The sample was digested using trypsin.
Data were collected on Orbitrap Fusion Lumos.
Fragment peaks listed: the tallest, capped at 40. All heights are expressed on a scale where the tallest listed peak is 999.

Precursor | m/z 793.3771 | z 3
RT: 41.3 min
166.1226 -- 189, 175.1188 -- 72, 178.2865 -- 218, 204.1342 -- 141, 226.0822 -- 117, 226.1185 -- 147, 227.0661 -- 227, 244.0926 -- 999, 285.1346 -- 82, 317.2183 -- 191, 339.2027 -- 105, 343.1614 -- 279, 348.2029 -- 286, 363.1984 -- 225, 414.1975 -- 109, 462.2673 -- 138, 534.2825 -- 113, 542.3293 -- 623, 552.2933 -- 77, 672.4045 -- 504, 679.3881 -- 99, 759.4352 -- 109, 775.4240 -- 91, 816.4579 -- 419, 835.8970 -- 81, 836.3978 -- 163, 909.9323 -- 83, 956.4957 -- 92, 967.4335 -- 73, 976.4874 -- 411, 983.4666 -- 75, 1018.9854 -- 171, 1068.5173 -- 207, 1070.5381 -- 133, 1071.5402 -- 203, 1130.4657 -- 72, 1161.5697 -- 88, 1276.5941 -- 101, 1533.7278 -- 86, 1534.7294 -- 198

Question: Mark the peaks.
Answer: 204.1342 -> y2; 317.2183 -> y3; 542.3293 -> y5; 679.3881 -> y6; 956.4957 -> y8; 1070.5381 -> y9; 1533.7278 -> y13; 835.8970 -> y14^2; 244.0926 -> b2; 343.1614 -> b3; 414.1975 -> b4; 967.4335 -> b16^2; 226.0822 -> b2-H2O; 227.0661 -> b2-NH3; 226.1185 -> internal-PQ; 285.1346 -> internal-FH; 339.2027 -> internal-PQL; 836.3978 -> y14^2 isotope

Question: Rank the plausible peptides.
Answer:
#1 DQVAFFHGC(+57.02)FVNYNHPQLGK	high

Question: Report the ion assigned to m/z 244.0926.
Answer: You are looking at b2 at m/z 244.0926, which corresponds to the first 2 residues (DQ), charge 1+.

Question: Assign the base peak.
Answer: Ion: b2. m/z: 244.0926. Corresponds to the first 2 residues (DQ), charge 1+.

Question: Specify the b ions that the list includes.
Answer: b2, b3, b4 and b16.

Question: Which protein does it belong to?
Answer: Anaerobic glycerol-3-phosphate dehydrogenase subunit C (glpC, P0A997), residues 161 to 180.